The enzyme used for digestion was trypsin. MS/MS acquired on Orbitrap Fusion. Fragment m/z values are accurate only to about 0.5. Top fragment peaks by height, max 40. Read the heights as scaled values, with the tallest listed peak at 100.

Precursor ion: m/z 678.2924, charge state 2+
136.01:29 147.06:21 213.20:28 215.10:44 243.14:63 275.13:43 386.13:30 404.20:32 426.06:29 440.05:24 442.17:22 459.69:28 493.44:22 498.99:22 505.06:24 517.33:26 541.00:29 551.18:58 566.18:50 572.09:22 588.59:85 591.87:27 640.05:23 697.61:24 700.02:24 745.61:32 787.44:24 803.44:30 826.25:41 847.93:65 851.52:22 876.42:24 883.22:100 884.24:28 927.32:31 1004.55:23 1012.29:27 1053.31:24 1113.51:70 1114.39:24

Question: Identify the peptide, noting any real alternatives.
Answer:
  LETEGC[Carbamidomethyl]DFEGAK, probability 99%

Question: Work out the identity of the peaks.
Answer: [(147.06, "y1"), (215.10, "a2"), (243.14, "b2"), (275.13, "y3"), (404.20, "y4"), (442.17, "y8^2"), (551.18, "y5"), (826.25, "y7"), (883.22, "y8"), (884.24, "y8 13C"), (1012.29, "y9"), (1113.51, "y10"), (1114.39, "y10 13C")]

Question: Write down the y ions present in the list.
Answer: y1, y3, y4, y5, y7, y8, y9 and y10.